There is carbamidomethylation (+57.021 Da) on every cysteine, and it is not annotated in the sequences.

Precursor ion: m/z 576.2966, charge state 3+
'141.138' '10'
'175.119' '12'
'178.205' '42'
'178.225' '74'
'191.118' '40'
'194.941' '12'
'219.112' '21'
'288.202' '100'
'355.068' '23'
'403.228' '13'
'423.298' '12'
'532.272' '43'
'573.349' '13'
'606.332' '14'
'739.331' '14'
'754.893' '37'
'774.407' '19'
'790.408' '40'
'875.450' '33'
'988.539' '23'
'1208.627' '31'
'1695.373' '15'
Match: FAGDKGYLTK[+114.0429]EDLR (prob. 99%)
Elemental formula: C76H119N21O25
Calculated monoisotopic mass: 1725.8686 Da
Error: -0.4 ppm
Explained intensity: 67%
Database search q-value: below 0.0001
Protein match: Protein S100-A10 (S100A10, P60903)
Location: 19-32
Taxon: Homo sapiens
Order not fixed by the main ion series: G3-K5, G6-Y7
Peak identities:
175.12,y1
288.20,y2
403.23,y3
532.27,y4
774.41,y5
875.45,y6
988.54,y7
1208.63,y9
754.89,y12^2
790.41,y13^2
219.11,b2
739.33,b7
191.12,a2

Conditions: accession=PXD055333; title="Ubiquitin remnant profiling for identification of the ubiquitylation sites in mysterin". Sample organism: Homo sapiens. Conditions of this sample: strain: HEK293T; material: cells; genotype: mysterin ATPase mutant (K2426A/K2775A) overexpression; extract: K-ε-GG ubiquitin remnant peptide enrichment. The protein sample was treated with trypsin for digestion. Setup: Orbitrap Fusion Lumos, HCD.